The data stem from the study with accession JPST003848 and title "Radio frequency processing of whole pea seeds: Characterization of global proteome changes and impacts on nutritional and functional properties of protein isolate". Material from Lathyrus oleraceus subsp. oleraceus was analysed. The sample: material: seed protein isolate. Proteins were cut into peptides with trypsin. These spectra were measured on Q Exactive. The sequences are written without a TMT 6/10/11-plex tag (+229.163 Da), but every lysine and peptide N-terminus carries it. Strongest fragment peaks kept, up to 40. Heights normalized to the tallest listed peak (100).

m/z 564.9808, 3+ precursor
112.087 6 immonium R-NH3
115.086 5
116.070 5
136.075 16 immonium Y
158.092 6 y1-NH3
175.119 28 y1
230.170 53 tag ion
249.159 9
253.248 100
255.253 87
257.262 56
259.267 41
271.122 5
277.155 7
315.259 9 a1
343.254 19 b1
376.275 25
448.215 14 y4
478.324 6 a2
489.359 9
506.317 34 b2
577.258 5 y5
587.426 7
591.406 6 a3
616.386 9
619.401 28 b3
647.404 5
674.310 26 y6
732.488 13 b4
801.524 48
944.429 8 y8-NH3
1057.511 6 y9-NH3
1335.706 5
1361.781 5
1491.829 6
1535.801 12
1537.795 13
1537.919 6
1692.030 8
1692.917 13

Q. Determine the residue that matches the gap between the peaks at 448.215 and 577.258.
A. The gap comes to 129.043. The residue that fits is glutamate (E), residue mass 129.043.

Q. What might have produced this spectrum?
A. LYIIMRPESGER (confidence 99%)

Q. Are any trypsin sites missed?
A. Missed cleavages: none.

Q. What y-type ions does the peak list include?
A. y1, y4, y5 and y6.

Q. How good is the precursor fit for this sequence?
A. Since the calculated m/z is 564.9817, the error works out to -1.5 ppm.